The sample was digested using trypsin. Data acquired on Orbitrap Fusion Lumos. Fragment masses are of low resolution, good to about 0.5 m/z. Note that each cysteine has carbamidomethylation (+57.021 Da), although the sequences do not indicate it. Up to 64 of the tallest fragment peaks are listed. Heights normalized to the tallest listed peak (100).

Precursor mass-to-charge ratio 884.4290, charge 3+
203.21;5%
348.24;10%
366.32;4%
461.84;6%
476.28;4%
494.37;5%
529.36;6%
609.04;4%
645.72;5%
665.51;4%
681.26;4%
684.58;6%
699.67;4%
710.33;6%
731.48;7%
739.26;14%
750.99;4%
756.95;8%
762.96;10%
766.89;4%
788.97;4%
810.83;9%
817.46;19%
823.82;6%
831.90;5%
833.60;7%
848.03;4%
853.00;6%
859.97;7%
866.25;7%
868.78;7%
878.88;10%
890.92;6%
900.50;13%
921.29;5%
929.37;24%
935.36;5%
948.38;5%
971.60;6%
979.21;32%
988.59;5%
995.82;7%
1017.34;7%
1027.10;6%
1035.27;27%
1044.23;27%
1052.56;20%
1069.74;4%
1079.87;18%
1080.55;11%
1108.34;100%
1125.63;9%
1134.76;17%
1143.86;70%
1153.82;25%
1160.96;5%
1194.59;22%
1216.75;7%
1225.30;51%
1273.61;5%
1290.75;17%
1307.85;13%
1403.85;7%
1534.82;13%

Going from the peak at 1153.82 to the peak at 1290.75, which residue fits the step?
It works out to 136.93, which fits histidine (H) (residue mass 137.06).

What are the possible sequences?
{"TTYAGAETGHQMLHTMYEQVVKR": "confident, 99%"}

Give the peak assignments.
b2 at 203.21, b3-18 at 348.24, b3 at 366.32, b5-18 at 476.28, b5 at 494.37, b13^2 at 681.26, y19^3 at 739.26, y20^3 at 762.96, y21^3 at 817.46, y13^2 at 831.90, b16^2 at 866.25, precursor-18^3 at 878.88, y14^2 at 900.50, y15^2 at 929.37, y16^2 at 979.21, y17-18^2 at 1035.27, y17^2 at 1044.23, y8 at 1052.56, y18^2 at 1079.87, y19^2 at 1108.34, b20^2 at 1125.63, y20-18^2 at 1134.76, y20^2 at 1143.86, y9 at 1153.82, y21^2 at 1225.30, y10-17 at 1273.61, y10 at 1290.75, y11 at 1403.85, y12 at 1534.82

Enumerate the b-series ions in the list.
b2, b3, b5, b13, b16 and b20.

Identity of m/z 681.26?
m/z 681.26 is labelled b13^2, which refers to the first 13 residues (TTYAGAETGHQML), charge 2+.

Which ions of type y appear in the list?
y8, y9, y10, y11, y12, y13, y14, y15, y16, y17, y18, y19, y20 and y21.

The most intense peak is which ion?
Ion y19^2 is the peak at m/z 1108.34: the last 19 residues (GAETGHQMLHTMYEQVVKR), charge 2+.